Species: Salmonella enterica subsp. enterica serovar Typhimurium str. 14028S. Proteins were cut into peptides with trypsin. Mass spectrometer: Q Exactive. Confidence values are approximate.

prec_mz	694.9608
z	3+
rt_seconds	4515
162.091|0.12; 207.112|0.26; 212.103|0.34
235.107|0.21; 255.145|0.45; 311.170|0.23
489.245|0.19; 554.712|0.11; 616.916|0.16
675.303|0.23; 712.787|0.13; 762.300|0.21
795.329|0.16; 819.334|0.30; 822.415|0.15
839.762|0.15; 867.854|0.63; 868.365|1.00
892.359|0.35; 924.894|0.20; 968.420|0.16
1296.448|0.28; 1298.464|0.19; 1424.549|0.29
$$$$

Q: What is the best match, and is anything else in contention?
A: FSNPNVKDEC(cam)GC(cam)GESFHV
How sure: secure, 99%

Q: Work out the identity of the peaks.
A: 207.112 is a2; 212.103 is internal-NP; 235.107 is b2; 255.145 is y2; 311.170 is internal-PNV; 489.245 is y4; 675.303 is y6; 712.787 is y12²⁺; 819.334 is y14²⁺; 867.854 is y15²⁺; 892.359 is y8; 924.894 is y16²⁺; 968.420 is y17²⁺; 1296.448 is y11; 1424.549 is y12

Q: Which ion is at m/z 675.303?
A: The peak at m/z 675.303 is the ion y6, which here means the last 6 residues (GESFHV), charge 1+.